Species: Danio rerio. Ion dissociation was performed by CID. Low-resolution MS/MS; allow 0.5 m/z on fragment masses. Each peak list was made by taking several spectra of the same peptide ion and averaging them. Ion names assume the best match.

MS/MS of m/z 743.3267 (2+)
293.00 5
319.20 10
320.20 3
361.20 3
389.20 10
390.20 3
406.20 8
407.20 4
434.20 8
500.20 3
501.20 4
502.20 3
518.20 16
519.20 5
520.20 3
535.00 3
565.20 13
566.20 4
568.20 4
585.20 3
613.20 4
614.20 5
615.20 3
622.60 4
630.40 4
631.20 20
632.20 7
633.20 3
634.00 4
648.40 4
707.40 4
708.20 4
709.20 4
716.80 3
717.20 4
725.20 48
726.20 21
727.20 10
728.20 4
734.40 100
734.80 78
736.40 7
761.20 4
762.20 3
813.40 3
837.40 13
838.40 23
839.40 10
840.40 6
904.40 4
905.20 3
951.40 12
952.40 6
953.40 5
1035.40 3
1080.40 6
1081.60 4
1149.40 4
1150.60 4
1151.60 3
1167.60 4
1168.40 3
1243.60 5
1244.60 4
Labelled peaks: 319.20: y_3+, 389.20: b_3-NH3+, 390.20: b_3-NH3+ 13C, 406.20: b_3+, 434.20: y_4+, 518.20: b_4-NH3+, 519.20: b_4-NH3+ 13C, 565.20: y_5+, 566.20: y_5+ 13C, 630.40: b_5-H2O+, 631.20: b_5-NH3+, 632.20: b_5-NH3+ 13C, 648.40: b_5+, 708.20: y_6-NH3+, 725.20: y_6+, 726.20: y_6+ 13C, 734.40: prec-H2O++, 838.40: y_7+, 839.40: y_7+ 13C, 904.40: b_7-NH3+, 951.40: y_8+, 952.40: y_8+ 13C, 1035.40: b_8-NH3+, 1080.40: y_9+, 1081.60: y_9+ 13C, 1149.40: b_9-H2O+, 1167.60: b_9+, 1168.40: b_9+ 13C, 1243.60: y_10+, 1244.60: y_10+ 13C
ID: QNYELLC[Carbamidomethyl]MDGSR (confidence 0.99)
Mods: carbamidomethylation on C7 | Monoisotopic mass: 1484.6388 Da | Explained intensity: 63% | Order not fixed by the main ion series: Q1-N2, G10-R12